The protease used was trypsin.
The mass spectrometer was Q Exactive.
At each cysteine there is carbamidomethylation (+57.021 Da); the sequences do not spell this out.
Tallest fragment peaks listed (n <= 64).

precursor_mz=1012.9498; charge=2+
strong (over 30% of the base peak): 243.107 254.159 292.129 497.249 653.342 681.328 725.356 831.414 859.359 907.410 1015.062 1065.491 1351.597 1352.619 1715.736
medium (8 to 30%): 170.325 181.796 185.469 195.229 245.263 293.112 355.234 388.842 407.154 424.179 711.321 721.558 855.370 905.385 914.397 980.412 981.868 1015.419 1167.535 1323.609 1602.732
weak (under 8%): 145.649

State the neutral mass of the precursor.
2023.885 Da, from (m/z − 1.00728) × 2.

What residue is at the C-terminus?
Tyrosine [Y].

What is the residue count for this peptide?
19 residues.

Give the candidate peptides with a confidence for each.
RPGGEPSPEGTTGQSYNQY - secure

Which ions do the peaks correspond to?
1351.597 [b14+], 907.410 [b9+], 681.328 [b7+], 1065.491 [b11+], 497.249 [b5+], 243.107 [internal-NQ], 859.359 [y7+], 254.159 [b2+], 1715.736 [b17+], 292.129 [y2-H2O+], 424.179 [y3+], 293.112 [y2-NH3+], 1323.609 [a14+], 711.321 [b15-NH3++], 407.154 [y3-NH3+]

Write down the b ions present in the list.
b2, b5, b7, b9, b11, b14 and b17.

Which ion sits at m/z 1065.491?
The peak at m/z 1065.491 is b11+: the first 11 residues (RPGGEPSPEGT), charge 1+.

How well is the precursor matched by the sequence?
Compared with the calculated m/z (1012.9509), the error amounts to -1.0 ppm.

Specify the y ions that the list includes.
y3 and y7.